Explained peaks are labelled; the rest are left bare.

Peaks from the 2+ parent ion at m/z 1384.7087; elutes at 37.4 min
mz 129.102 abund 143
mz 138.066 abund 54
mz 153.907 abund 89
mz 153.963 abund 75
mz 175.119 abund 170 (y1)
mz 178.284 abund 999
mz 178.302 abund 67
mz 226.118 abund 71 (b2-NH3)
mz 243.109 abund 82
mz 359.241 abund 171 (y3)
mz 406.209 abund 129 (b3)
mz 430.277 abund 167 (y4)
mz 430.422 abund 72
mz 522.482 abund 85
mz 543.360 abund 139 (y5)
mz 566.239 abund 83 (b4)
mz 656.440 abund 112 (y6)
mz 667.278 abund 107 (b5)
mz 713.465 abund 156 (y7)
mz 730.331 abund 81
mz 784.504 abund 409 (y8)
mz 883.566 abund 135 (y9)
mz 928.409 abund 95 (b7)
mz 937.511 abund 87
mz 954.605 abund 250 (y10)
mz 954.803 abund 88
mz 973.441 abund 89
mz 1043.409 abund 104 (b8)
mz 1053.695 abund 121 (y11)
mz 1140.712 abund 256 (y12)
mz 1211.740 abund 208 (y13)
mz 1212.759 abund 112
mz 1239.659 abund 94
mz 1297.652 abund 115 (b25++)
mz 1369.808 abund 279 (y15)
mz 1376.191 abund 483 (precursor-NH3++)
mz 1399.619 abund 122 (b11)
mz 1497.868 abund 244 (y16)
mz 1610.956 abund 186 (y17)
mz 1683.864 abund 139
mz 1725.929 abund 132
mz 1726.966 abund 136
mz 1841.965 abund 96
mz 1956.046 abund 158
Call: NKYC(+57.02)TFNDDIQGTASVAVAGLLAALR
Confidence: high
Theoretical neutral mass: 2767.3963 Da
Error: +2.4 ppm
Intensity explained: 60%
Source protein: NADP-dependent malic enzyme (Me1, P06801)
Residues: 261-286
Neutral mass: 2767.403 Da
Order taken from the database: N1-Y3, F6-N7, G12-T13, A24-L25

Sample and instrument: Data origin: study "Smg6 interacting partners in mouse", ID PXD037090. The specimen is from Mus musculus. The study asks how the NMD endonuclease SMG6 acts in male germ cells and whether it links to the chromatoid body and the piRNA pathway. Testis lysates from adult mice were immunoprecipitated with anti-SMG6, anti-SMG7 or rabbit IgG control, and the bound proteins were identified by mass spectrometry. Conditions of this sample: material: chromatoid body from testis; genotype: Smg6 germ-cell conditional knockout (Ngn3-Cre); extract: DDX4 immunoprecipitation (chromatoid body isolation). The peptides result from digestion with trypsin. Instrument and fragmentation method: LTQ Orbitrap Elite, HCD.